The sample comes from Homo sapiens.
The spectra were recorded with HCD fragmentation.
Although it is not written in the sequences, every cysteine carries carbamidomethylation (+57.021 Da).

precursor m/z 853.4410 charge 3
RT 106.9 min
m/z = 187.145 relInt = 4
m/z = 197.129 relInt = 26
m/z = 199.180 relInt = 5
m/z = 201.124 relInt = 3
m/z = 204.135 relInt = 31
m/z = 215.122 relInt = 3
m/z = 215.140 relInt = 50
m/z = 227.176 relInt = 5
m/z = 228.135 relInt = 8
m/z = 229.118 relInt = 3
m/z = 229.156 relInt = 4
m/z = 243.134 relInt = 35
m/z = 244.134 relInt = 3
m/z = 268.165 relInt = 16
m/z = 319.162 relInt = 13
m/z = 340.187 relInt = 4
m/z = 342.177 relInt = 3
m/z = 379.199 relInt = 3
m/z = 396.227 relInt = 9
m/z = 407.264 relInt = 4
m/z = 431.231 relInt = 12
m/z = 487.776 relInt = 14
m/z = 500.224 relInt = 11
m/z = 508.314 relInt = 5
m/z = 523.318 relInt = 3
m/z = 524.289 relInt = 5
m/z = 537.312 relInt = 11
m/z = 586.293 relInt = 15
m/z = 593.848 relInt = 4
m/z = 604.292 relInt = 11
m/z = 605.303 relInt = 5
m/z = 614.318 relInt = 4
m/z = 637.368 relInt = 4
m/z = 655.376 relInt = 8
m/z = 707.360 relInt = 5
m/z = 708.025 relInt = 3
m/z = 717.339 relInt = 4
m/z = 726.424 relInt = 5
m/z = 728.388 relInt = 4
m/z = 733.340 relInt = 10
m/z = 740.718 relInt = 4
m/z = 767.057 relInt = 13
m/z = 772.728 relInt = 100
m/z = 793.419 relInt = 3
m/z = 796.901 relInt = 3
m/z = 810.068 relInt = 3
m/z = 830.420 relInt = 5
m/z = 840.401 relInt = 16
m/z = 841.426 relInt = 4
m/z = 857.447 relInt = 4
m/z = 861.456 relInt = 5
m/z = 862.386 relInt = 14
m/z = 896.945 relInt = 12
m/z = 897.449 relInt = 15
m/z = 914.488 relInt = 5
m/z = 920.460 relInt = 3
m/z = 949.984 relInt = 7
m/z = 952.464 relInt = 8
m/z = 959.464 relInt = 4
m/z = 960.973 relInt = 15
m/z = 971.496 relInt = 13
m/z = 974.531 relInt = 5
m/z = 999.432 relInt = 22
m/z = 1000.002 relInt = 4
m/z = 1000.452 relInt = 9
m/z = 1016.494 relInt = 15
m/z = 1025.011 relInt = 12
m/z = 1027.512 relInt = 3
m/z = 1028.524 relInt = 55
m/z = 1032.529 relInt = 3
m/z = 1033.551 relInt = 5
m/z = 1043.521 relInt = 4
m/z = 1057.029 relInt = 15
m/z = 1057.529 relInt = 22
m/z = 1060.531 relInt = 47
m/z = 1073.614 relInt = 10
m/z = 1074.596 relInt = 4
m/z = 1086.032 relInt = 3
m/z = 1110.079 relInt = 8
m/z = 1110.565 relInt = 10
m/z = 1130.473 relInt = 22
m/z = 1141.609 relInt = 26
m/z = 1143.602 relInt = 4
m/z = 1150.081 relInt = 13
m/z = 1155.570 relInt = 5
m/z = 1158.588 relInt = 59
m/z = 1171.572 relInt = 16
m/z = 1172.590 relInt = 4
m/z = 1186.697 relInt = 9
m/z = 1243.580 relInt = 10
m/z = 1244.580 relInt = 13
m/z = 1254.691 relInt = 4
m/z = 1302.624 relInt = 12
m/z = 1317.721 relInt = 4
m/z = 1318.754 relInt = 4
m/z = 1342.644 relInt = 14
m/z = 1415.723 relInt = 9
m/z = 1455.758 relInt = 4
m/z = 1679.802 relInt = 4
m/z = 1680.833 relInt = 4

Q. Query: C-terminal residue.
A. Residue: lysine (K).

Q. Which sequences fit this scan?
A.
* LEPVAQQISHLVIMHEEGEVDGK [fairly confident, 90%]

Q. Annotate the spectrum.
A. 197.129 (int. PV), 201.124 (int. IS), 204.135 (y2), 215.140 (a2), 229.118 (int. EV), 243.134 (b2), 268.165 (int. PVA), 319.162 (y3), 340.187 (b3), 396.227 (int. PVAQ), 500.224 (y9++), 586.293 (y6-H2O), 604.292 (y6), 637.368 (int. PVAQQI), 733.340 (y7), 772.728 (y21+++), 796.901 (y14++), 840.401 (y15++), 862.386 (y8), 896.945 (y16++), 897.449 (y16++ 13C), 952.464 (y17-NH3++), 960.973 (y17++), 999.432 (y9), 1016.494 (y18-NH3++), 1025.011 (y18++), 1060.531 (y19++), 1110.079 (y20++), 1130.473 (y10), 1150.081 (y21-NH3++), 1158.588 (y21++), 1243.580 (y11), 1244.580 (y11 13C), 1342.644 (y12), 1679.802 (y15)